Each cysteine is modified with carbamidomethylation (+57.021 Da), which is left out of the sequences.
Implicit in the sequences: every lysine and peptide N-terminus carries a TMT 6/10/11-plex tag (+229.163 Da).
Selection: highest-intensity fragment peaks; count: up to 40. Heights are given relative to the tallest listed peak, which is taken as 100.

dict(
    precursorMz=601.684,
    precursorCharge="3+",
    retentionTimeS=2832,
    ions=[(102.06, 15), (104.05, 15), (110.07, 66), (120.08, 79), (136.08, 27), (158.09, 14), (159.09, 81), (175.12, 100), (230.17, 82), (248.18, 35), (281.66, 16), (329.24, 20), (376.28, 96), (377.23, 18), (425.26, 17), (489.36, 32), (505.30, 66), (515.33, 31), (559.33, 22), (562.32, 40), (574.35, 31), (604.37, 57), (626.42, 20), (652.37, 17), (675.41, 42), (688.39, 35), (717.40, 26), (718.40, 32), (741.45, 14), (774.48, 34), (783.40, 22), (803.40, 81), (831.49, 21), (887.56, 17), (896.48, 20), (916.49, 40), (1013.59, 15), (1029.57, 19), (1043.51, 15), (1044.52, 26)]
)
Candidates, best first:
1. DTIEDILVLHLHR	0.99
Modifications: only the fixed ones
Elemental formula: C78[13C]4H136N21[15N]O23
Calculated monoisotopic mass: 1802.0253 Da
Intensity explained: 42%
Observed mass: 1802.030 Da
Fragment annotation:
102.06 immonium E
110.07 immonium H
158.09 y1-NH3
175.12 y1
230.17 tag ion
281.66 y4++
425.26 y3
559.33 b3
562.32 y4
675.41 y5
774.48 y6
803.40 b5
887.56 y7
916.49 b6
1029.57 b7
Probably co-isolated: FGAVWTGDNTAEWDHLK, 4+, precursor 602.06. Ions: y1 376.28, y2 489.36, b3 505.30, b4 604.37, y3 626.42, y4 741.45

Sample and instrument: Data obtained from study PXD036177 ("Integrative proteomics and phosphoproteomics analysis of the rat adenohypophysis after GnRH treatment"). Source species: Rattus norvegicus. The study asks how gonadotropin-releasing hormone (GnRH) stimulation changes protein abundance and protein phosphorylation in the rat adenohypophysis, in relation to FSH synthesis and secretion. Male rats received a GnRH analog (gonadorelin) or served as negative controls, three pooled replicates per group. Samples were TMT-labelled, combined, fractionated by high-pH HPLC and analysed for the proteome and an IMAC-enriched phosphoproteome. Conditions of this sample: material: adenohypophysis; multiplexed conditions: negative control and GnRH (gonadorelin) treated. Enzyme used for proteolysis: trypsin. The instrument was Q Exactive HF, and the fragmentation method was HCD.